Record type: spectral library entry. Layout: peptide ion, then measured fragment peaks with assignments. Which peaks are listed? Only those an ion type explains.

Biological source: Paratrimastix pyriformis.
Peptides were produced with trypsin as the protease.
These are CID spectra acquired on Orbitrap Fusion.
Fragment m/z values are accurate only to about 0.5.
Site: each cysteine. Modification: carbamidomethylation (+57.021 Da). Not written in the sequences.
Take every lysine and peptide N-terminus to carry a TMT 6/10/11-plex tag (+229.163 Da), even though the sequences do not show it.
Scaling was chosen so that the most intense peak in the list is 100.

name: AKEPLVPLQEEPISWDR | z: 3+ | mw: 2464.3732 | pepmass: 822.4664
         m/e       height          Ion
======================================
      394.41           20         b3²⁺
      442.94           10         b4²⁺
      499.51           65         b5²⁺
      549.00          100         b6²⁺
      563.21            5           y4
      580.47            3         y9²⁺
      597.21            9         b7²⁺
      654.19           11         b8²⁺
      685.56           30        y11²⁺
      718.23           12         b9²⁺
      769.52            3       b3-H2O
      773.41           30           y6
      774.43           10   y6 isotope
      782.79           14        b10²⁺
      787.43            7           b3
      847.19           20        b11²⁺
      902.44           10           y7
      903.61            5   y7 isotope
      952.27            3        b13²⁺
      997.58            7           b5
      998.55            4   b5 isotope
     1031.55           11           y8
     1032.55            5   y8 isotope
     1068.78            4           a6
     1096.85           39           b6
     1097.91           30   b6 isotope
     1146.50           14        b16²⁺
     1159.56            8           y9
     1160.57            7   y9 isotope
     1272.65            3          y10
     1369.78           39          y11
     1370.79           32  y11 isotope
     1468.90            3          y12
     1469.77            3  y12 isotope
Confidence: confident

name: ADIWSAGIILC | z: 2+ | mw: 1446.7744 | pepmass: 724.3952
         m/e       height          Ion
======================================
      292.15           64           y2
      405.26           55           y3
      529.31            6           b3
      575.23           13           y5
      576.11            6   y5 isotope
      802.51            5           b5
      873.44           24           b6
      930.40           11           b7
     1043.69           99           b8
     1156.74          100           b9
     1269.82           36          b10
Confidence: confident